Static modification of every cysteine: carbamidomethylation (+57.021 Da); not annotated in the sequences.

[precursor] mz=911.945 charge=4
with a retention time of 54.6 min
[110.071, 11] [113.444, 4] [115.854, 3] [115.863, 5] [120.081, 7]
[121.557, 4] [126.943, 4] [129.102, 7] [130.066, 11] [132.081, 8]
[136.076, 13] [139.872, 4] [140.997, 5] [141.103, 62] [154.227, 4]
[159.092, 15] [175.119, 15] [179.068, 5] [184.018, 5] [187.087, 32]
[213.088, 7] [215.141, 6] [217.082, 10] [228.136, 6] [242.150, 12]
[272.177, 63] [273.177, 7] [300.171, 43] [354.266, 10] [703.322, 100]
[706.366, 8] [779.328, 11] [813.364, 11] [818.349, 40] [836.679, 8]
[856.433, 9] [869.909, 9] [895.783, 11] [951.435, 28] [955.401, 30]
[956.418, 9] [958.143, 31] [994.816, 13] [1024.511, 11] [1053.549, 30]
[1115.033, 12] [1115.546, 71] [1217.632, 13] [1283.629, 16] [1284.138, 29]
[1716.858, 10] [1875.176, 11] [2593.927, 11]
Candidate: LWSEEQPAHPLQVGAVYLGEEELLHDPMGQDR at M+1 (fairly confident)
Monoisotopic mass: 3642.7413 Da
Source protein: Thioredoxin domain-containing protein 15 (TXNDC15, Q96J42)
Residues whose order the peaks leave open: L1-W2, S3-H9, P10-V16, G19-L24, P27-D31
Peak annotations:
[110.071, 11](Imm-H) [113.444, 4](unassigned) [115.854, 3](unassigned) [115.863, 5](unassigned) [120.081, 7](unassigned)
[121.557, 4](unassigned) [126.943, 4](unassigned) [129.102, 7](unassigned) [130.066, 11](unassigned) [132.081, 8](unassigned)
[136.076, 13](Imm-Y) [139.872, 4](unassigned) [140.997, 5](unassigned) [141.103, 62](unassigned) [154.227, 4](unassigned)
[159.092, 15](Imm-W) [175.119, 15](y1) [179.068, 5](unassigned) [184.018, 5](unassigned) [187.087, 32](unassigned)
[213.088, 7](int(DP)) [215.141, 6](unassigned) [217.082, 10](int(SE)) [228.136, 6](int(QV)) [242.150, 12](int(LQ))
[272.177, 63](a2) [273.177, 7](unassigned) [300.171, 43](b2) [354.266, 10](unassigned) [703.322, 100](y6)
[706.366, 8](unassigned) [779.328, 11](unassigned) [813.364, 11](y14++) [818.349, 40](y7) [836.679, 8](unassigned)
[856.433, 9](unassigned) [869.909, 9](y15++) [895.783, 11](unassigned) [951.435, 28](y16++) [955.401, 30](y8)
[956.418, 9](unassigned) [958.143, 31](unassigned) [994.816, 13](unassigned) [1024.511, 11](unassigned) [1053.549, 30](unassigned)
[1115.033, 12](unassigned) [1115.546, 71](y30+++) [1217.632, 13](unassigned) [1283.629, 16](y23++) [1284.138, 29](y23++ 13C)
[1716.858, 10](unassigned) [1875.176, 11](unassigned) [2593.927, 11](unassigned)

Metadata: This one is from Homo sapiens. The digestion used trypsin. Precursor fragmentation: HCD.